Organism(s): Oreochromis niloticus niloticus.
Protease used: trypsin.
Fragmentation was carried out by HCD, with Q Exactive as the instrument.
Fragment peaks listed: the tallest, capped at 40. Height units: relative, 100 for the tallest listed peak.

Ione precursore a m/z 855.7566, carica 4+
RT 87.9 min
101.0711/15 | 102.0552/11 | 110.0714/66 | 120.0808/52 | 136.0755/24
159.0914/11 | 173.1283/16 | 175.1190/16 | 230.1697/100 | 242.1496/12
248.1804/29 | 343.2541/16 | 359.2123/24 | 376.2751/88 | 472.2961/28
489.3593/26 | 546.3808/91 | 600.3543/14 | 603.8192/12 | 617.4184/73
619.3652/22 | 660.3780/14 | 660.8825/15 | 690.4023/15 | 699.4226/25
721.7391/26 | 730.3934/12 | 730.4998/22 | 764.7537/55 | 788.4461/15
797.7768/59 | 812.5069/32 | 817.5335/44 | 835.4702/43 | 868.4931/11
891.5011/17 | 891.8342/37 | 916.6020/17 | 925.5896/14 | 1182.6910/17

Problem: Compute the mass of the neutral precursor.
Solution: 3418.997 Da = 4 × (m/z − 1.00728).

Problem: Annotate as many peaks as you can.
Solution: 101.0711: imm(Q), 102.0552: imm(E), 110.0714: imm(H), 230.1697: cleaved tag, 242.1496: int LQ, 343.2541: b1, 376.2751: y1, 489.3593: y2, 546.3808: y3, 600.3543: b3, 617.4184: y4, 660.3780: b9^2, 660.8825: b9^2 iso1, 699.4226: b4, 721.7391: b14^3, 730.4998: y5, 764.7537: b15^3, 797.7768: b16^3, 812.5069: b5, 817.5335: y6, 835.4702: b17^3, 868.4931: b18^3, 916.6020: y7, 925.5896: b6, 1182.6910: b8

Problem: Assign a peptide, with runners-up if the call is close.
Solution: [TMT6plex]-IQEVILQEHLEK[TMT6plex]EDEVLVSLAGLK[TMT6plex]
Assignment confidence: 0.98
Not ruled out: none found

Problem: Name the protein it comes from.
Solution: TBC1 domain family member 5 (TBC1D5, I3JA43), residues 663 to 686.